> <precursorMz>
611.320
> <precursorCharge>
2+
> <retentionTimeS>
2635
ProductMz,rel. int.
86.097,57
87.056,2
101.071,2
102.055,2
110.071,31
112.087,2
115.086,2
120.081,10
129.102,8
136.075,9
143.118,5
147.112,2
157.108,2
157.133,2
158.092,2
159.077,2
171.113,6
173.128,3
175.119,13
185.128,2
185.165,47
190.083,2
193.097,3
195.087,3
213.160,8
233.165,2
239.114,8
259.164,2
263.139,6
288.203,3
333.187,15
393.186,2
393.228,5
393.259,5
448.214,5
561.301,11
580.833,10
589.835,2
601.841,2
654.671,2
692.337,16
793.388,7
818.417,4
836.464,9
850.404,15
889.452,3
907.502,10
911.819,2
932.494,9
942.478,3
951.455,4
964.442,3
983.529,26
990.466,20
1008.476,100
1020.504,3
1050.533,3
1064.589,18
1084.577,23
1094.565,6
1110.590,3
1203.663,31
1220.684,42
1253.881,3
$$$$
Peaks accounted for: y1 (175.12) | y3 (333.19) | y4 (448.21) | y5 (561.30) | y6 (692.34) | y7 (793.39) | y8 (850.40) | y9 (951.46) | y10 (1008.48) | b2 (213.16) | y1-H2O (157.11) | y1-NH3 (158.09) | y10-H2O (990.47) | a2 (185.17) | internal-IG-CO (143.12) | internal-GT (159.08) | internal-IG (171.11) | imm. L/I (86.10) | imm. R-NH3 (112.09)
Likeliest peptide: VIGTGTMLDSAR at M+1 [90%]; HTFFSSQVLR [5%]
Mods: none
Calculated monoisotopic mass: 1219.6231 Da
Intensity explained: 50%

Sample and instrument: The origin of the sample is Schistosoma mansoni. Recorded for this sample: material: esophageal fragment of adult worm; time: adult, 45 days after mouse infection. Peptides were produced with trypsin as the protease. Mass spectrometer used: Q Exactive HF.